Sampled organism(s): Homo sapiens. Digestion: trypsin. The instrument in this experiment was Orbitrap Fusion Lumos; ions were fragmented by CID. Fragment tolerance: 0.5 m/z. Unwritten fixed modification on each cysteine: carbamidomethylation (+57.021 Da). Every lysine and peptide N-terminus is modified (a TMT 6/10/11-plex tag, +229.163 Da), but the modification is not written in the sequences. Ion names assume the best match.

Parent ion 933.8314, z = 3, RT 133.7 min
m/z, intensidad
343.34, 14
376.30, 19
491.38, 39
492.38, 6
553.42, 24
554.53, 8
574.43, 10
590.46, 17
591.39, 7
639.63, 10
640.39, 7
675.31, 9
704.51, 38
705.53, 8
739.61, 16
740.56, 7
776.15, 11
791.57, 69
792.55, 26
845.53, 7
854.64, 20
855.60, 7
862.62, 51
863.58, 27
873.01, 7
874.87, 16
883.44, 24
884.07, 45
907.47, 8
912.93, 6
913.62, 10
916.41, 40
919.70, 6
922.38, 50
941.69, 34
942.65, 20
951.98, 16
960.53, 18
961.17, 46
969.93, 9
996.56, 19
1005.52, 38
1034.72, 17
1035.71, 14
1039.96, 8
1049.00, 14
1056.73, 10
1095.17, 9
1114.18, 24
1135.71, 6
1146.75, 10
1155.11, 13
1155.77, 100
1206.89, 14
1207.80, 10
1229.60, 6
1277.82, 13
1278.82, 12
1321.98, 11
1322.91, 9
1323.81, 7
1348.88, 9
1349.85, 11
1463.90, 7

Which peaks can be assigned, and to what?
b1 (343.34), y1 (376.30), y2 (491.38), y2+i (492.38), b3 (553.42), b3+i (554.53), y3 (590.46), y3+i (591.39), b11(2+) (639.63), b12(2+) (675.31), y4 (704.51), y4+i (705.53), b5 (739.61), b5+i (740.56), b14(2+) (776.15), y5 (791.57), y5+i (792.55), y6-NH3 (845.53), b6 (854.64), b6+i (855.60), y6 (862.62), y6+i (863.58), b16(2+) (883.44), a7 (913.62), b7 (941.69), b7+i (942.65), b18(2+) (969.93), b19(2+) (1005.52), y8 (1034.72), y8+i (1035.71), b20(2+) (1049.00), b22(2+) (1155.11), b10 (1206.89), b10+i (1207.80), y23(2+) (1229.60), b11 (1277.82), b11+i (1278.82), b12 (1348.88), b13 (1463.90)

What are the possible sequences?
LPISVDSPPAAADSNTTAASNVDK
Posterior probability: 0.99

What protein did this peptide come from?
Girdin (CCDC88A, Q3V6T2), residues 1831 to 1854.

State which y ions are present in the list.
y1, y2, y3, y4, y5, y6, y8 and y23.